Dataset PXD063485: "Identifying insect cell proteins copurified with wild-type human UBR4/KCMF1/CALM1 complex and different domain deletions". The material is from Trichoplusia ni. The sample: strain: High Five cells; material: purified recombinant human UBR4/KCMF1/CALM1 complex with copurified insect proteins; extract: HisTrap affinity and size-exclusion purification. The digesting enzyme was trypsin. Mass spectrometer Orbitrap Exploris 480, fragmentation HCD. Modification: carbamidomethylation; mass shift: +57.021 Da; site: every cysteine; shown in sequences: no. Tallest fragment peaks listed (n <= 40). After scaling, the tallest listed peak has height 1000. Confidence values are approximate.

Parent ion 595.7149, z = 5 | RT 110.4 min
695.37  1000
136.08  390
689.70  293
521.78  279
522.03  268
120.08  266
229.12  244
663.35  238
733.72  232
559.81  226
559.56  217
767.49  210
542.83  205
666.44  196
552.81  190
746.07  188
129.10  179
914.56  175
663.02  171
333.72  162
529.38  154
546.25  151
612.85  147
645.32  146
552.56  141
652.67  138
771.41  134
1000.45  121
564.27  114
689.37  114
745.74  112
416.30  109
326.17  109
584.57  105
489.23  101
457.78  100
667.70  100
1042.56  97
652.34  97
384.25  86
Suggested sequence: ETLYGVLDPNTREWTDGLFTHILRK (fairly high, 90%)
Modified residues: none
Theoretical neutral mass: 2973.5349 Da
Precursor error: +1.1 ppm
Matched intensity: 61%
Bond coverage: 11 of 24
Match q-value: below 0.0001
Organism: Trichoplusia ni
Observed mass: 2973.538 Da
Residues the ladder does not order: E1-G5, N10-D16, G17-L18, L23-K25
Explained peaks: immonium F 120.08, y1-H2O 129.10, immonium Y 136.08, internal LD 229.12, b3-H2O 326.17, y5 2+ 333.72, y6 2+ 384.25, y3 416.30, y7 2+ 457.78, b4-H2O 489.23, y4 529.38, y9 2+ 542.83, b5-H2O 546.25, b5 564.27, b6-H2O 645.32, y16 3+ 663.02, y5 666.44, y17 3+ 695.37, y18 3+ 733.72, y6 767.49, y19 3+ 771.41, y7 914.56, y17 2+ 1042.56